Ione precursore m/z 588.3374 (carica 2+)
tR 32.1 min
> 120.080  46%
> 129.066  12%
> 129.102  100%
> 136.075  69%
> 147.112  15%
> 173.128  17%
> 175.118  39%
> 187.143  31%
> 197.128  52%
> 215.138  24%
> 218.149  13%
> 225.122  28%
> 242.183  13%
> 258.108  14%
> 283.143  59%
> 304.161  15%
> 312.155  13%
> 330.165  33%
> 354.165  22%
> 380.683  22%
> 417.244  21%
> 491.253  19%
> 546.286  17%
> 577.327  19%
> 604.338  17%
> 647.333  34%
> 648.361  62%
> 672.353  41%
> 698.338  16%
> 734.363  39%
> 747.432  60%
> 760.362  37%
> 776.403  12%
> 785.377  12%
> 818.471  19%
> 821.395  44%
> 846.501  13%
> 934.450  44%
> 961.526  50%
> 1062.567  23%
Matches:
- ITDVVATTISR (99%)
Elemental formula: C50H90N14O18
Calculated mass: 1174.6558 Da
Mass error: +3.8 ppm
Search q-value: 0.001
Measured neutral mass: 1174.660 Da
Order taken from the database: T7-S10
Matched peaks:
175.118,y1
577.327,y5
648.361,y6
747.432,y7
846.501,y8
961.526,y9
1062.567,y10
215.138,b2
330.165,b3
197.128,b2-18
312.155,b3-18
187.143,a2

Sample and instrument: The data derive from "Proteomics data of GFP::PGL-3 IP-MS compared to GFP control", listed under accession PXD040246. Sample from Caenorhabditis elegans. Digestion was done with trypsin. How were the spectra acquired? On Orbitrap Exploris 480, using HCD.